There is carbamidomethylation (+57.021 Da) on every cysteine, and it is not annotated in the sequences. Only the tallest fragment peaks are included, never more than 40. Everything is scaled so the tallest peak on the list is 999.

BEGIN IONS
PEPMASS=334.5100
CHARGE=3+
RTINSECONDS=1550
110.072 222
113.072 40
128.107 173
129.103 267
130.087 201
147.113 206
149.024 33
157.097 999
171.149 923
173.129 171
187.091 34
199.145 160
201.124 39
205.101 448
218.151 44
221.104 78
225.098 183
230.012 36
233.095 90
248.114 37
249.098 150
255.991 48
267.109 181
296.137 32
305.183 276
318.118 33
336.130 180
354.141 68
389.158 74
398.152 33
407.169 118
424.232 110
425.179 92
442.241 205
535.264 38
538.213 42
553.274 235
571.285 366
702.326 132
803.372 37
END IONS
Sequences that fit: {"VVTMEHSAK": "90%"}
Modifications: none
Calculated monoisotopic mass: 1000.5012 Da
Precursor error: +7.0 ppm
Matched intensity: 71%
Source protein: Succinyl-CoA:3-ketoacid coenzyme A transferase 1, mitochondrial (OXCT1, P55809)
Species: Homo sapiens
Precursor neutral mass: 1000.508 Da
Fragment matches: 147.113 -> y1, 218.151 -> y2, 305.183 -> y3, 442.241 -> y4, 571.285 -> y5, 702.326 -> y6, 803.372 -> y7, 199.145 -> b2, 129.103 -> y1-H2O, 130.087 -> y1-NH3, 201.124 -> y2-NH3, 424.232 -> y4-H2O, 553.274 -> y5-H2O, 171.149 -> a2, 205.101 -> internal TM-CO, 225.098 -> internal HS, 233.095 -> internal TM, 249.098 -> internal EH-H2O, 267.109 -> internal EH, 296.137 -> internal HSA, 336.130 -> internal EHS-H2O, 354.141 -> internal EHS, 398.152 -> internal MEH, 425.179 -> internal EHSA, 110.072 -> immonium H

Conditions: Species: Homo sapiens. Dissociation method: HCD.